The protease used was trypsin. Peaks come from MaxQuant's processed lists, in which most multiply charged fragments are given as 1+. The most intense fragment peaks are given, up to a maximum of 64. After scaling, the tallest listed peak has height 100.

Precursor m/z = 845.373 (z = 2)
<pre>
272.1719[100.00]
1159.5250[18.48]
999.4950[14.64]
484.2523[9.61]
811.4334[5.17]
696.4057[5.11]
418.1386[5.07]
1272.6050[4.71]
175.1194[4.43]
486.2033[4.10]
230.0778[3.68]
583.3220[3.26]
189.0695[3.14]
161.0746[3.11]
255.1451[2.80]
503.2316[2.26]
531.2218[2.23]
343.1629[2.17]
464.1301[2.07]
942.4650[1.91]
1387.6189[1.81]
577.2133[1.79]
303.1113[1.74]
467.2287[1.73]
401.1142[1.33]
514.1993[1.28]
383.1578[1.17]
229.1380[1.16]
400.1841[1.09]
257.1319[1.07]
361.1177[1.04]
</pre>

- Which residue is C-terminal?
  Arginine, R.

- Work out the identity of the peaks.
  175.12 = y1 +R; 272.17 = y2 +P; 484.25 = y4 +PD; 583.32 = y5 +V; 696.41 = y6 +L; 811.43 = y7 +D; 942.47 = y8 +M; 999.50 = y9 +G; 1159.53 = y10 +C[Carbamidomethyl]; 1272.61 = y11 +L; 189.07 = b2 +GM; 303.11 = b3 +N; 418.14 = b4 +D; 531.22 = b5 +L; 255.15 = y2-NH3; 467.23 = y4-NH3; 401.11 = b4-NH3; 514.20 = b5-NH3; 161.07 = a2; 503.23 = a5; 230.08 = ND internal; 343.16 = NDL internal; 361.12 = MND internal; 464.13 = C[Carbamidomethyl]GMD internal

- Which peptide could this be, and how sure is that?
  GMNDLC[Carbamidomethyl]GMDLVPDPR (prob. 0.99)

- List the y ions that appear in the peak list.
  y1, y2, y4, y5, y6, y7, y8, y9, y10 and y11.

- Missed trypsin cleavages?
  No, none.